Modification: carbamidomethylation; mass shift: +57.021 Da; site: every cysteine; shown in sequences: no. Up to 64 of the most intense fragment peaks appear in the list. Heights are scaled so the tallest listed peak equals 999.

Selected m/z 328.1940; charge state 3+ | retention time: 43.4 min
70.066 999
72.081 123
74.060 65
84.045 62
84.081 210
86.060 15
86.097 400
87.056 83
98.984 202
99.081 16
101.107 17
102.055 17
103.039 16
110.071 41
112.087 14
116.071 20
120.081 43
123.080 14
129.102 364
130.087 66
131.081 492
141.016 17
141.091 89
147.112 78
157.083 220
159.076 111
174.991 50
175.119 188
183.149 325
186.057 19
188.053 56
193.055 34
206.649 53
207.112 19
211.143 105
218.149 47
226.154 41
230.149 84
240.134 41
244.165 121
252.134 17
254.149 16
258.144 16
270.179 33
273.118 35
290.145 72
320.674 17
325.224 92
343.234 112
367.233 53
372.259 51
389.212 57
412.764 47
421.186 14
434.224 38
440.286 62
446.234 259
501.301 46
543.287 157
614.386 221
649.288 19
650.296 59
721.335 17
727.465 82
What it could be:
1. TKLPPGVDR: very strong, 99%
Monoisotopic mass: 981.5607 Da
Error: -0.6 ppm
Explained intensity: 52%
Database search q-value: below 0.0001
Measured neutral mass: 981.560 Da
Order not shown by the fragments: T1-K2
Annotated peaks:
70.066 999 immonium P
72.081 123 immonium V
74.060 65 a1
84.045 62 ?
84.081 210 immonium K-NH3
86.060 15 ?
86.097 400 immonium L/I
87.056 83 ?
98.984 202 ?
99.081 16 ?
101.107 17 immonium K
102.055 17 ?
103.039 16 ?
110.071 41 ?
112.087 14 immonium R-NH3
116.071 20 ?
120.081 43 ?
123.080 14 ?
129.102 364 ?
130.087 66 ?
131.081 492 ?
141.016 17 ?
141.091 89 ?
147.112 78 ?
157.083 220 ?
159.076 111 ?
174.991 50 ?
175.119 188 y1
183.149 325 internal LP-CO
186.057 19 ?
188.053 56 ?
193.055 34 ?
206.649 53 ?
207.112 19 ?
211.143 105 internal LP
218.149 47 ?
226.154 41 ?
230.149 84 b2
240.134 41 ?
244.165 121 ?
252.134 17 internal PPG
254.149 16 internal PGV
258.144 16 ?
270.179 33 ?
273.118 35 y2-NH3
290.145 72 y2
320.674 17 y6^2
325.224 92 b3-H2O
343.234 112 b3
367.233 53 ?
372.259 51 ?
389.212 57 y3
412.764 47 ?
421.186 14 ?
434.224 38 ?
440.286 62 b4
446.234 259 y4
501.301 46 ?
543.287 157 y5
614.386 221 ?
649.288 19 ?
650.296 59 ?
721.335 17 ?
727.465 82 ?
Probably co-isolated: SAPILEKPK, 3+, precursor 328.20. Ions: y1 147.112, b2 159.076, y2 244.165, y3 372.259, y4 501.301, y5 614.386, y6 727.465

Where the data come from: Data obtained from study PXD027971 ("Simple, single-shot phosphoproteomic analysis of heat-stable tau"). The study covers Macaca mulatta and Rattus norvegicus. Recorded for this sample: material: dorsolateral prefrontal cortex; time: 7 years of age; age group: young; extract: heat-stable fraction, total lysate (unenriched). The enzyme used for digestion was trypsin. Note that the instrument was Q Exactive.